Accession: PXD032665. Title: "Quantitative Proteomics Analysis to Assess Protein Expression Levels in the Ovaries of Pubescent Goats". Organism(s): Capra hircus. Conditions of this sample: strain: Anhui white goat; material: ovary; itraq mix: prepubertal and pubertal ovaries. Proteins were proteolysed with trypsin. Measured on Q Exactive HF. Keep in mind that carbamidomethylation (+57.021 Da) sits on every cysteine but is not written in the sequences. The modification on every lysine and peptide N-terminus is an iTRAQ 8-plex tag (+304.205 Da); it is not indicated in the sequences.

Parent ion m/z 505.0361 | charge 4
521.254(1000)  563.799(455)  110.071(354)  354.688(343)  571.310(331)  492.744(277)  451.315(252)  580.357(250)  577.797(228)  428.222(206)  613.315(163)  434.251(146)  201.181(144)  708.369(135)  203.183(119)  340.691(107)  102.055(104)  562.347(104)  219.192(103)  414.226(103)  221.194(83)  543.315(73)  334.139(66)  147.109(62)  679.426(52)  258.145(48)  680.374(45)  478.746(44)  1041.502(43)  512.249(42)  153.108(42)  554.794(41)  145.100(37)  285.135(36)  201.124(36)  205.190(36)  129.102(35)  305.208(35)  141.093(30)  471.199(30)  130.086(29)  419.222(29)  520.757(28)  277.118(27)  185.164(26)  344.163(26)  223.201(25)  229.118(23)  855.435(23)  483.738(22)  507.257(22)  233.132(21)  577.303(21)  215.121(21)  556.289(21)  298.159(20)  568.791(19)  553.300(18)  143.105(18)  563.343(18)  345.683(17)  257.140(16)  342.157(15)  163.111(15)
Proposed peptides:
1. EHHFEGIALVEK (0.99)
Modified residues: only the fixed ones
Elemental formula: C78[13C]14H145N23[15N]2O25
Mass error: -5.0 ppm
Bond coverage: 11 of 11
Measured neutral mass: 2016.115 Da
Peak identities: {"E immonium": 102.06, "H immonium": 110.07, "VE-28 internal": 201.12, "VE internal": 229.12, "HF-28 internal": 257.14, "FE internal": 277.12, "HF internal": 285.14, "cleaved tag": 305.21, "FEG internal": 334.14, "b3-18^2+": 345.68, "b3^2+": 354.69, "b4-18^2+": 419.22, "b4^2+": 428.22, "b1": 434.25, "y1": 451.32, "HFEG internal": 471.20, "b5-18^2+": 483.74, "b5^2+": 492.74, "b6-18^2+": 512.25, "b6^2+": 521.25, "a2": 543.32, "b2-18": 553.30, "y2-18": 562.35, "b7-18^2+": 568.79, "b2": 571.31, "b7^2+": 577.80, "y2": 580.36, "b8^2+": 613.32, "y3": 679.43, "a3": 680.37, "b3": 708.37, "b4": 855.44, "b6": 1041.50}